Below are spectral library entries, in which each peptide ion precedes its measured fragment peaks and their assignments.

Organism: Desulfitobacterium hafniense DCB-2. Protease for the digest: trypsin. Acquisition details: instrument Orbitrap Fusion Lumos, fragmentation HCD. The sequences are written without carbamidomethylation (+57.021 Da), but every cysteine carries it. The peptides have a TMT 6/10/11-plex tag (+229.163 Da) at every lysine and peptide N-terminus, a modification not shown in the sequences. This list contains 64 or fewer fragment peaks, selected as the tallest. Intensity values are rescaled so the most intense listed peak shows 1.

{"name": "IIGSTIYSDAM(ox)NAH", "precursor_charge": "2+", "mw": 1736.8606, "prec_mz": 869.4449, "peaks": [[108.383, 0.046], [110.070, 0.062], [110.072, 0.662, "immonium H"], [120.060, 0.047], [122.180, 0.052], [136.077, 0.252, "immonium Y"], [137.660, 0.051], [139.385, 0.050], [155.106, 0.064], [156.078, 0.986, "y1"], [157.638, 0.051], [158.069, 0.057], [164.731, 0.056], [172.250, 0.064], [173.709, 0.063], [178.253, 0.819], [186.079, 0.052], [188.161, 0.068], [207.667, 0.067], [209.105, 0.098, "y2-H2O"], [210.256, 0.061], [217.681, 0.067], [226.959, 0.068], [227.116, 0.224, "y2"], [230.172, 1.000, "tag ion"], [230.180, 0.080], [240.470, 0.074], [241.295, 0.063], [250.832, 0.083], [261.444, 0.069], [269.802, 0.065], [290.303, 0.069], [299.138, 0.088], [302.597, 0.071], [311.350, 0.069], [315.262, 0.322, "a1"], [337.190, 0.089], [341.187, 0.067], [343.258, 0.473, "b1"], [365.242, 0.076], [366.133, 0.088, "internal YSD"], [408.228, 0.095], [456.343, 0.206, "b2"], [472.281, 0.069], [495.236, 0.075, "y5-CH4SO"], [509.729, 0.076], [513.364, 0.162, "b3"], [539.550, 0.077], [600.398, 0.130, "b4"], [673.451, 0.136, "a5"], [683.435, 0.132, "b5-H2O"], [701.446, 0.604, "b5"], [772.357, 0.076], [786.535, 0.080, "a6"], [796.519, 0.155, "b6-H2O"], [814.532, 0.655, "b6"], [841.460, 0.107], [977.595, 0.212, "b7"], [1064.625, 0.085, "b8"], [1161.642, 0.089, "b9-H2O"], [1179.656, 0.501, "b9"], [1221.114, 0.092], [1511.328, 0.090], [1545.867, 0.091]]}
ID confidence: high, 99%

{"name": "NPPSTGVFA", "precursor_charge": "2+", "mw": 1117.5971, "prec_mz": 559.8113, "peaks": [[103.055, 0.020], [110.072, 0.015], [120.082, 1.000, "immonium F"], [120.085, 0.010], [120.087, 0.015], [133.087, 0.016], [136.077, 0.016], [173.151, 0.010], [176.161, 0.013], [178.251, 0.027], [207.141, 0.015], [219.151, 0.020], [221.138, 0.013], [230.172, 0.143, "tag ion"], [237.125, 0.309, "y2"], [264.137, 0.011, "internal PPS-H2O"], [269.665, 0.029], [282.147, 0.017, "internal PPS"], [299.184, 0.012], [304.177, 0.012], [316.221, 0.067, "a1"], [337.182, 0.018], [343.164, 0.014, "internal PSTG"], [344.216, 0.562, "b1"], [345.695, 0.144], [347.174, 0.017], [354.701, 0.025], [360.208, 0.017], [374.206, 0.021], [376.279, 0.025], [383.195, 0.012, "internal PPST"], [383.212, 0.046], [396.191, 0.023], [404.196, 0.014], [412.222, 0.019], [414.238, 0.012], [422.207, 0.038], [440.218, 0.103, "internal PPSTG"], [441.270, 0.158, "b2"], [511.292, 0.184], [539.287, 0.062, "internal PPSTGV"], [543.338, 0.014], [597.361, 0.019, "a4"], [607.345, 0.032, "b4-H2O"], [625.356, 0.084, "b4"], [682.378, 0.018], [698.409, 0.032, "a5"], [708.394, 0.027, "b5-H2O"], [726.404, 0.126, "b5"], [739.400, 0.042], [755.431, 0.084, "a6"], [765.415, 0.071, "b6-H2O"], [766.401, 0.039, "b6-NH3"], [783.426, 0.833, "b6"], [837.474, 0.023], [854.500, 0.283, "a7"], [865.469, 0.011, "b7-NH3"], [882.495, 0.234, "b7"], [945.562, 0.013], [948.574, 0.013]]}
ID confidence: high, 99%

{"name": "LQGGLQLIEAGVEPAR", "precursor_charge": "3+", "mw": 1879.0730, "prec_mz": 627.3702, "peaks": [[101.072, 0.076, "immonium Q"], [120.082, 0.110], [141.103, 0.031, "internal PA-CO"], [158.094, 0.036, "y1-NH3"], [169.098, 0.043, "internal PA"], [175.120, 0.185, "y1"], [178.254, 0.061], [183.078, 0.033], [186.125, 0.044], [197.130, 0.029], [199.182, 0.070], [213.089, 0.042], [214.157, 0.031, "internal LQ-CO"], [215.141, 0.047, "internal IE-CO"], [228.136, 0.030, "internal GGL"], [229.131, 0.057, "y2-NH3"], [230.172, 0.220, "tag ion"], [242.152, 0.066, "internal LQ"], [243.136, 0.075, "internal IE"], [248.645, 0.040], [258.111, 0.033, "internal EAG"], [264.673, 0.049], [283.179, 0.035], [293.184, 0.091], [311.174, 0.045], [315.262, 0.038, "a1"], [326.185, 0.238, "y3-NH3"], [327.133, 0.067], [343.212, 0.394, "y3"], [343.257, 0.111, "b1"], [349.727, 0.098], [357.180, 0.031, "internal EAGV"], [376.279, 0.097], [413.756, 0.044], [415.254, 0.049], [470.299, 0.071], [471.317, 0.079, "b2"], [472.255, 0.121, "y4"], [514.294, 0.058], [528.339, 0.117, "b3"], [557.366, 0.046, "a4"], [571.324, 0.064, "y5"], [585.360, 0.814, "b4"], [613.391, 0.051], [642.382, 0.039], [670.450, 0.165, "a5"], [698.445, 0.445, "b5"], [699.383, 0.431, "y7"], [715.472, 0.075], [756.426, 0.033], [757.429, 0.051], [787.428, 0.072], [798.509, 0.143, "a6"], [810.417, 0.068, "y8-H2O"], [826.504, 1.000, "b6"], [828.426, 0.474, "y8"], [888.504, 0.042], [911.592, 0.046, "a7"], [922.561, 0.033, "b7-NH3"], [935.499, 0.038], [939.589, 0.374, "b7"], [941.511, 0.198, "y9"], [1052.674, 0.033, "b8"], [1054.596, 0.100, "y10"]]}
ID confidence: high, 99%

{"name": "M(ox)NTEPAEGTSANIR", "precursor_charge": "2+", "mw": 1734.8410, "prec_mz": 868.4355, "peaks": [[158.094, 0.038, "y1-NH3"], [175.120, 0.181, "y1"], [178.249, 0.095], [178.256, 0.145], [188.161, 0.037], [200.141, 0.038], [228.136, 0.031], [230.172, 0.249, "tag ion"], [271.179, 0.041, "y2-NH3"], [285.215, 0.094], [288.205, 0.050, "y2"], [298.142, 0.037, "internal EPA"], [313.210, 0.076], [330.237, 0.062], [355.164, 0.033, "internal PAEG"], [373.243, 0.143], [377.208, 0.032, "b1"], [377.703, 0.031], [385.223, 0.079, "y3-NH3"], [399.259, 0.037], [402.249, 0.033, "y3"], [427.254, 0.101, "b2-CH4SO"], [473.287, 0.037, "y4"], [500.307, 0.113], [528.303, 0.102, "b3-CH4SO"], [560.320, 0.077, "y5"], [629.351, 0.144], [657.346, 0.400, "b4-CH4SO"], [718.390, 0.248, "y7"], [721.345, 0.093, "b4"], [728.328, 0.043], [754.398, 0.037, "b5-CH4SO"], [800.916, 0.269], [814.423, 0.081], [825.437, 0.111, "b6-CH4SO"], [827.428, 0.082], [836.435, 1.000, "precursor-CH4SO(2+)"], [847.433, 0.056, "y8"], [860.924, 0.034], [918.469, 0.055, "y9"], [926.482, 0.037], [954.482, 0.085, "b7-CH4SO"], [971.493, 0.040], [997.513, 0.051, "y10-H2O"], [998.499, 0.070, "y10-NH3"], [1011.503, 0.065, "b8-CH4SO"], [1013.509, 0.041], [1015.524, 0.719, "y10"], [1018.479, 0.032, "b7"], [1144.567, 0.167, "y11"], [1199.577, 0.079, "b10-CH4SO"], [1245.614, 0.091, "y12"], [1314.633, 0.053], [1341.649, 0.033, "y13-H2O"], [1342.633, 0.048, "y13-NH3"], [1359.659, 0.159, "y13"], [1384.663, 0.045, "b12-CH4SO"], [1442.695, 0.129], [1470.703, 0.033], [1496.708, 0.055], [1499.725, 0.033], [1513.733, 0.161], [1514.732, 0.187], [1516.742, 0.127]]}
ID confidence: high, 99%

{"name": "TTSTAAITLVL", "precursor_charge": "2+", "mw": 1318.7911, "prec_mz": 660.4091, "peaks": [[106.504, 0.011], [106.507, 0.012], [136.077, 0.013], [157.135, 0.031], [169.135, 0.020], [178.250, 0.085], [178.257, 0.033], [183.114, 0.023], [185.166, 0.050], [187.145, 0.040, "internal IT-CO"], [197.130, 0.075, "internal IT-H2O"], [211.109, 0.015], [211.421, 0.010], [213.161, 0.017, "y2-H2O"], [215.140, 0.088, "internal IT"], [226.120, 0.019], [230.172, 0.064, "tag ion"], [231.172, 0.045, "y2"], [268.167, 0.098, "internal AIT-H2O"], [286.178, 0.017, "internal AIT"], [292.668, 0.019], [301.674, 0.013], [314.189, 0.011], [331.221, 0.027, "b1"], [337.192, 0.127], [346.197, 0.075], [372.711, 0.011], [376.279, 0.014], [381.717, 0.083], [423.236, 0.012], [432.270, 0.018, "b2"], [479.778, 0.041], [488.784, 0.087], [501.291, 0.019, "b3-H2O"], [519.301, 0.050, "b3"], [576.324, 0.015], [592.356, 0.021, "a4"], [597.371, 0.014], [602.339, 0.094, "b4-H2O"], [620.350, 0.210, "b4"], [647.361, 0.021], [663.392, 0.051, "a5"], [673.377, 0.052, "b5-H2O"], [691.388, 0.567, "b5"], [734.431, 0.056, "a6"], [762.425, 1.000, "b6"], [768.840, 0.010], [845.463, 0.027], [875.510, 0.235, "b7"], [932.533, 0.031], [958.474, 0.019], [958.548, 0.398, "b8-H2O"], [976.558, 0.140, "b8"], [1012.791, 0.012], [1061.647, 0.012], [1071.631, 0.019, "b9-H2O"], [1088.130, 0.011], [1238.777, 0.012], [1278.859, 0.011]]}
ID confidence: high, 99%